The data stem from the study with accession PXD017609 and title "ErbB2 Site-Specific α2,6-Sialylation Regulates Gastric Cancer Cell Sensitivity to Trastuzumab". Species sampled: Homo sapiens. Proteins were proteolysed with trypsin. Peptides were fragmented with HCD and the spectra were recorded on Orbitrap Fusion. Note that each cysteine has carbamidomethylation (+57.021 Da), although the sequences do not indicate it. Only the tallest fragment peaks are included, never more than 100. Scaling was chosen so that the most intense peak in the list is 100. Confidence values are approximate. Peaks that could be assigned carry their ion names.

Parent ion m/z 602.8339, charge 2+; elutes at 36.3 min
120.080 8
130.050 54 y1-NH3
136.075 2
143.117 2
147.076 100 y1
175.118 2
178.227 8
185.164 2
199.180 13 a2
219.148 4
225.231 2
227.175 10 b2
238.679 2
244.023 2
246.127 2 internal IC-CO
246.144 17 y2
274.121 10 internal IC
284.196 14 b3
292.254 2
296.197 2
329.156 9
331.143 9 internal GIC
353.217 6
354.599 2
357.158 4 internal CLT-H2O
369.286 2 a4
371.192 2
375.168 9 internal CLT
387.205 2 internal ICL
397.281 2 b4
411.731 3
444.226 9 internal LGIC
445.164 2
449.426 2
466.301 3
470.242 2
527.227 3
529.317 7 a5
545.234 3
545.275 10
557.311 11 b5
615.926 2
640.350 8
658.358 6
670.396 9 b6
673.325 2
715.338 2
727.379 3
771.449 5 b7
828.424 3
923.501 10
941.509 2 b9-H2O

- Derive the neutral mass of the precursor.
  The value is 1203.653 Da, the product of (m/z − 1.00728) and 2.

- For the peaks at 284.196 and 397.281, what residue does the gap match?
  A gap of 113.085 fits leucine or isoleucine (L/I), residue mass 113.084.

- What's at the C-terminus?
  Q = glutamine.

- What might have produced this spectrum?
  LLGICLTSTVQ, probability 0.99

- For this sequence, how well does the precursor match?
  The error is -0.1 ppm, given a calculated m/z of 602.8339.

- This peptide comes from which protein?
  Epidermal growth factor receptor (EGFR, P00533), residues 777 to 787 (shared; other genes: 1).